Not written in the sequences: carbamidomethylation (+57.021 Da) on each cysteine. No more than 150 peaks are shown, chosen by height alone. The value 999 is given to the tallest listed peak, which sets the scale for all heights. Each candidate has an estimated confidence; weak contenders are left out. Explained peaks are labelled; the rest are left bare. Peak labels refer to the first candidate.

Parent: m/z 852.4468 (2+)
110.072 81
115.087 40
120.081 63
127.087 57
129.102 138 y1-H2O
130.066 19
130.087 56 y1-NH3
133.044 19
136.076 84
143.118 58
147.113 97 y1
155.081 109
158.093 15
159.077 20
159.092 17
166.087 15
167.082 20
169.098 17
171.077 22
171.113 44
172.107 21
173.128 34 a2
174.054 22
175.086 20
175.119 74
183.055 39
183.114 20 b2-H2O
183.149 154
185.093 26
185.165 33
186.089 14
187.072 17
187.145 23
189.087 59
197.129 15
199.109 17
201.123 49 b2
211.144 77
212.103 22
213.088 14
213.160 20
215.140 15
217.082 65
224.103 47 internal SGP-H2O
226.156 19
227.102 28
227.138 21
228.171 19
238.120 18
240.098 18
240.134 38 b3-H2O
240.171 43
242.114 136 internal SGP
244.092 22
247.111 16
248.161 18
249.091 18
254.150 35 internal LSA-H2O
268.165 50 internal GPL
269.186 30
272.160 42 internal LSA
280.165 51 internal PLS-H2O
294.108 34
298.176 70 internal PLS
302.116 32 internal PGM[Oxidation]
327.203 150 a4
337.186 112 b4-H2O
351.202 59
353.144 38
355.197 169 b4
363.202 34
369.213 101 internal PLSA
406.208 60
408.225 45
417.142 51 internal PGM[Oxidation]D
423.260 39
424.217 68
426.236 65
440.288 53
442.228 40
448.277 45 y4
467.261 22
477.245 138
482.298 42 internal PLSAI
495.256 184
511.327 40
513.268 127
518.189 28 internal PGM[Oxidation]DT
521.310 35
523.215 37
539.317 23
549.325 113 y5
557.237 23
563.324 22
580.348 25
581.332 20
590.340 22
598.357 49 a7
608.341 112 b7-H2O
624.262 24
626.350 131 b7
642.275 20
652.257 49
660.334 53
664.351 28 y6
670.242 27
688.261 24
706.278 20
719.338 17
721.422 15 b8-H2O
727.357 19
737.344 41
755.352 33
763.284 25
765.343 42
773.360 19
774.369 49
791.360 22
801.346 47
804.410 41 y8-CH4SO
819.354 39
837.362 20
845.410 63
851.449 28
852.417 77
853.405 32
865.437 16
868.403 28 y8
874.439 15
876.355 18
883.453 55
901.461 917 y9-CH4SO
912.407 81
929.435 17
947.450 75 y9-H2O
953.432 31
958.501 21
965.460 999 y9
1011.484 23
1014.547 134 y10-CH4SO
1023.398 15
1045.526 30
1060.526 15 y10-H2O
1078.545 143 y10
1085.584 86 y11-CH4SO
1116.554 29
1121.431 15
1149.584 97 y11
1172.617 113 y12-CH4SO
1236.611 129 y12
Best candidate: ISGPLSAIPGM[Oxidation]DTSTLK
Confidence in the match: very high, 99%
Calculated monoisotopic mass: 1702.8811 Da
Error: -1.2 ppm
Share of listed intensity explained: 54%
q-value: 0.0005
Precursor neutral mass: 1702.879 Da

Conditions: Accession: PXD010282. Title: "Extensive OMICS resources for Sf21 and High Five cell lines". The study covers Spodoptera frugiperda and Trichoplusia ni. Sample conditions: strain: Sf21; material: cells; extract: tryptic peptides, high pH reversed-phase prefractionated; method: MaxQuant Andromeda peak list, HCD FTMS. The sample was digested using trypsin. Charge deconvolution was applied to those fragments whose charge was readable.